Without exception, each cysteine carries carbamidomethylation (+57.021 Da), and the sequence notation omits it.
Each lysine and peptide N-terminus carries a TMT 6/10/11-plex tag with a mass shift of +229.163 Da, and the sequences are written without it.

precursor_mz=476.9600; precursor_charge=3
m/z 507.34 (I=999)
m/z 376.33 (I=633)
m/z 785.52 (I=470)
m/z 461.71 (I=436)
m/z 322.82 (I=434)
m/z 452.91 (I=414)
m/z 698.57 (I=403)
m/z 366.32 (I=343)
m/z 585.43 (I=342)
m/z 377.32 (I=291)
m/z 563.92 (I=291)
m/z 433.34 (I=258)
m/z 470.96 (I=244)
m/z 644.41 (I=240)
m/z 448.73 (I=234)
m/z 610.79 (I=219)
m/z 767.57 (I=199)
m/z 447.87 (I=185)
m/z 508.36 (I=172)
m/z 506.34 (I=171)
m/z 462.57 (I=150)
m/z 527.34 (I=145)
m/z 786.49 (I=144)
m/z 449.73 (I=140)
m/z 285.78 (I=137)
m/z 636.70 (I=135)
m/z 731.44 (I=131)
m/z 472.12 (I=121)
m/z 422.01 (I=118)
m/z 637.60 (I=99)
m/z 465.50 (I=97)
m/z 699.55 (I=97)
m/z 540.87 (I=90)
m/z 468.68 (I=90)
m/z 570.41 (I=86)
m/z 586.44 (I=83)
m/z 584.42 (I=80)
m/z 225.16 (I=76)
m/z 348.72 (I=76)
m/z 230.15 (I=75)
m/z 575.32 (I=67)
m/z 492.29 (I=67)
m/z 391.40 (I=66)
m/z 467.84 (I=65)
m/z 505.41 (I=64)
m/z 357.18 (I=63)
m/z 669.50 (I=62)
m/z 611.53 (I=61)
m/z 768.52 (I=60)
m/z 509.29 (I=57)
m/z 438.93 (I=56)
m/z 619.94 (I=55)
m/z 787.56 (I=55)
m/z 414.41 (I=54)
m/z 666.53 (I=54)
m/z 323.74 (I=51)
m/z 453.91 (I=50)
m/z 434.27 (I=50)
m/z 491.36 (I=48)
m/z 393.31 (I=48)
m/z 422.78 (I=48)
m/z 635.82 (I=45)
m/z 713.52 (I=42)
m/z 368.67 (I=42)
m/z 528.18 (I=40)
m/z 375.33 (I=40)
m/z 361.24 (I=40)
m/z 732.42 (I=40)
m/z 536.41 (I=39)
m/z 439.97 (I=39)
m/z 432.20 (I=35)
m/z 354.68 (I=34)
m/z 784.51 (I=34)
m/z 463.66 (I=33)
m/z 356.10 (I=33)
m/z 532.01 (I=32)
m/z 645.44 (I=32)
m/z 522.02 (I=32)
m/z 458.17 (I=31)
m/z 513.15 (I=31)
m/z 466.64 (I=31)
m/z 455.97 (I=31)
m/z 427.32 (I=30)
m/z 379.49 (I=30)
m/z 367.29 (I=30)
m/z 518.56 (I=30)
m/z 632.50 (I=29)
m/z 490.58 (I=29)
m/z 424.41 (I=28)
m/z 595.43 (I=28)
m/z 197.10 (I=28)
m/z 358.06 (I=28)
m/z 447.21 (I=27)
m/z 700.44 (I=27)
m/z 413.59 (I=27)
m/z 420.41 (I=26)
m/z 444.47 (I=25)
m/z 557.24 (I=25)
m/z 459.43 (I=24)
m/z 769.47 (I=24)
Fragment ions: y1 +K = 376.33, y2 +M = 507.34, y3 +H = 644.41, y3 2+ = 322.82, y4 +S = 731.44, y4 2+ = 366.32, b3 +IEI = 585.43, b4 +I = 698.57, b5 +S = 785.52, b6 2+ +H = 461.71, b7 2+ +M = 527.34, b5-H2O = 767.57, b6-H2O 2+ = 452.91, y2 isotope = 508.36, b3 isotope = 586.44, y3 isotope = 645.44, b4 isotope = 699.55, y4 isotope = 732.42, b5-H2O isotope = 768.52, b5 isotope = 786.49
Best candidate: IEIISHMK (0.99)
Molecular formula: C59[13C]8H115N13[15N]2O16S; Monoisotopic mass: 1427.8576 Da; Precursor error: +0.4 ppm; Bonds covered: 5 of 7; Protein match: Microtubule-actin cross-linking factor 1, isoforms 1/2/3/4/5 (MACF1, Q9UPN3); Position in protein: 2922-2929; Organism: Homo sapiens; Observed mass: 1427.858 Da; Order taken from the database: I1-I3

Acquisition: organism=Homo sapiens. Digestion enzyme: trypsin. MS instrument: Orbitrap Fusion | fragmentation: CID. Expect fragment mass errors of up to 0.5 m/z.